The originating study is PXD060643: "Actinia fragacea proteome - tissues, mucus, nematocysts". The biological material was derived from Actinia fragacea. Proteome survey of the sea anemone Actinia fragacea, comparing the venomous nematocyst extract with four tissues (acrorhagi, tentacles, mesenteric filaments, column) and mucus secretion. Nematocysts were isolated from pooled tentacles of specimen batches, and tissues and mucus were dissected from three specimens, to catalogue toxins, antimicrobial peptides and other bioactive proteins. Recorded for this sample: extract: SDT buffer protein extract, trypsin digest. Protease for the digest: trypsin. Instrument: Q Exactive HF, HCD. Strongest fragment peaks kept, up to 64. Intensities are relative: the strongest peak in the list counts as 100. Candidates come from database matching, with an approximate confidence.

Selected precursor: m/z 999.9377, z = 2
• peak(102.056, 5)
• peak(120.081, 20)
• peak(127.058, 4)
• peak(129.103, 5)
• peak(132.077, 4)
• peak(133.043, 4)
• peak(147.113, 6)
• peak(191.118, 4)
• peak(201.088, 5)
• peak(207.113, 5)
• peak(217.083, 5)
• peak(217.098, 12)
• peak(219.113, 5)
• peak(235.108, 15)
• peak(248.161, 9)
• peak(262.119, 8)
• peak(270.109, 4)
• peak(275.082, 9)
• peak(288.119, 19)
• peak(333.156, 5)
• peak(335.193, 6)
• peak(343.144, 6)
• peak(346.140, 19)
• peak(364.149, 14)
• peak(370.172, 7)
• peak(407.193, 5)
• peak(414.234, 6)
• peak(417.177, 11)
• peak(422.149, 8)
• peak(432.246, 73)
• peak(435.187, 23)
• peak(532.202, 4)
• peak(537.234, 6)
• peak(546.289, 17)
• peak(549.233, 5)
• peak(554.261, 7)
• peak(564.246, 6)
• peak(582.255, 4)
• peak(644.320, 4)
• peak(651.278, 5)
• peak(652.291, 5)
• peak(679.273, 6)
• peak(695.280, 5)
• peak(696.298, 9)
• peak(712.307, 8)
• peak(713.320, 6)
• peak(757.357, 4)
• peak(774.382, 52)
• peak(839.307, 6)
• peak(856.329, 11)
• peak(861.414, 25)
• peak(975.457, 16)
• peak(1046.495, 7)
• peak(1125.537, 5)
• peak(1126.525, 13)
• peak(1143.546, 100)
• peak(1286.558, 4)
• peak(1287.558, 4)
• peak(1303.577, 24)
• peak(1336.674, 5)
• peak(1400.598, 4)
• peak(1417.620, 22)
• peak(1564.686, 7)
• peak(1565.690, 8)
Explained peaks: 147.113 -> y1 +K, 248.161 -> y2 +T, 335.193 -> y3 +S, 432.246 -> y4 +P, 546.289 -> y5 +N, 774.382 -> y7 +PM, 861.414 -> y8 +S, 975.457 -> y9 +N, 1046.495 -> y10 +A, 1143.546 -> y11 +P, 1303.577 -> y12 +C[+57.0215], 652.291 -> y12++, 1417.620 -> y13 +N, 1564.686 -> y14 +F, 235.108 -> b2 +FS, 364.149 -> b3 +E, 435.187 -> b4 +A, 582.255 -> b5 +F, 696.298 -> b6 +N, 856.329 -> b7 +C[+57.0215], 129.103 -> y1-H2O, 414.234 -> y4-H2O, 757.357 -> y7-NH3, 1125.537 -> y11-H2O, 1126.525 -> y11-NH3, 1286.558 -> y12-NH3, 1400.598 -> y13-NH3, 217.098 -> b2-H2O, 346.140 -> b3-H2O, 417.177 -> b4-H2O, 564.246 -> b5-H2O, 679.273 -> b6-NH3, 839.307 -> b7-NH3, 207.113 -> a2, 407.193 -> a4, 554.261 -> a5, 191.118 -> internal AF-CO, 201.088 -> internal EA, 217.083 -> internal SE, 219.113 -> internal AF, 262.119 -> internal FN, 270.109 -> internal SEA-H2O, 275.082 -> internal NC[+57.0215], 288.119 -> internal SEA, 333.156 -> internal AFN, 343.144 -> internal PMN, 370.172 -> internal PANS, 422.149 -> internal FNC[+57.0215], 102.056 -> E immonium, 120.081 -> F immonium, 133.043 -> C(cam) immonium, 1287.558 -> y12-NH3 iso1, 1565.690 -> y14 iso1
Ranked matches:
#1 FSEAFNC[+57.0215]PANSPMNPSTK, very strong
Elemental formula: C85H127N23O29S2; Precursor error: -0.2 ppm; Backbone bonds with an ion: 15 of 17; Order not fixed by the main ion series: F1-S2, P12-M13